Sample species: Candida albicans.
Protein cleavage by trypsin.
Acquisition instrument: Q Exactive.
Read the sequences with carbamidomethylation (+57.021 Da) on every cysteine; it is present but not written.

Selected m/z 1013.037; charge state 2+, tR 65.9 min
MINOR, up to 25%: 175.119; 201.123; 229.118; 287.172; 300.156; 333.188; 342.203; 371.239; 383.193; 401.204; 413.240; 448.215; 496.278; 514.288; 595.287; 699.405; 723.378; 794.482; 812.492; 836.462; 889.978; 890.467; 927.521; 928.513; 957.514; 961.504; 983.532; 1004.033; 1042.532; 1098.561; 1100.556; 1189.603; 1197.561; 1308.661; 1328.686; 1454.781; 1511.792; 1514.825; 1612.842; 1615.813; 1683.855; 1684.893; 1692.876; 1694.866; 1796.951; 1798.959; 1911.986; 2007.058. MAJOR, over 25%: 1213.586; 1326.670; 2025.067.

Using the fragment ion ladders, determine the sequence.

The neutral mass calculated from the precursor m/z 1013.037 and charge 2+ is 2024.059 Da.

y ions, from the C-terminus, starting at water plus a proton (19.018):
y1 175.119: +156.101 = R
y3 333.188: +158.069 = tentatively A + S, or G + T, order unknown
y4 448.215: +115.027 = D
y5 595.287: +147.072 = F
y6 723.378: +128.091 = K
y7 836.462: +113.084 = L/I
y8 983.532: +147.070 = F
y9 1098.561: +115.029 = D
y10 1213.586: +115.025 = D
y11 1326.670: +113.084 = L/I
y12 1454.781: +128.111 = K
y13 1511.792: +57.011 = G
y14 1612.842: +101.050 = T
y16 1796.951: +184.109 = tentatively A + L/I, order unknown
y17 1911.986: +115.035 = D
From the last y ion to the whole peptide (MH+): 113.08 = L/I

From a start of one proton (1.007), the b ions read from the N-terminal end:
b2 229.118: +228.111 = tentatively D + L/I, or E + V, or M + P, order unknown
b3 342.203: +113.085 = L/I
b4 413.240: +71.037 = A
b5 514.288: +101.048 = T
b7 699.405: +185.117 = tentatively G + K, order unknown
b8 812.492: +113.087 = L/I
b9 927.521: +115.029 = D
b10 1042.532: +115.011 = D
b11 1189.603: +147.071 = F
b ion 1692.876: +503.273 = a gap (residues unknown)
Difference between MH+ less water and the last b ion: 314.18 = tentatively K + W, order unknown

Partial sequence: LDLATGKLDDFLKFD[158.069 Da]R. Each L may be isoleucine.

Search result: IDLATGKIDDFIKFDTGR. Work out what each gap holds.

158.069 = TG (calculated 158.069)
Its calculated mass is 2024.058 Da, and the precursor gives 2024.059.

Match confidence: very high, 99%
Peaks accounted for:
y_1: 175.12
y_3: 333.19
y_4: 448.22
y_5: 595.29
y_6: 723.38
y_7: 836.46
y_8: 983.53
y_9: 1098.56
y_10: 1213.59
y_11: 1326.67
y_12: 1454.78
y_13: 1511.79
y_14: 1612.84
y_15: 1683.86
y_16: 1796.95
y_17: 1911.99
b_2: 229.12
b_3: 342.20
b_4: 413.24
b_5: 514.29
b_7: 699.41
b_8: 812.49
b_9: 927.52
b_10: 1042.53
b_11: 1189.60
b_15: 1692.88
y_11-H2O: 1308.66
y_16-H2O++: 889.98
y_16-NH3++: 890.47
b_5-H2O: 496.28
b_8-H2O: 794.48
a_2: 201.12
precursor-H2O++: 1004.03
precursor: 2025.07
int. TGK: 287.17
int. DLA: 300.16
int. DLAT: 401.20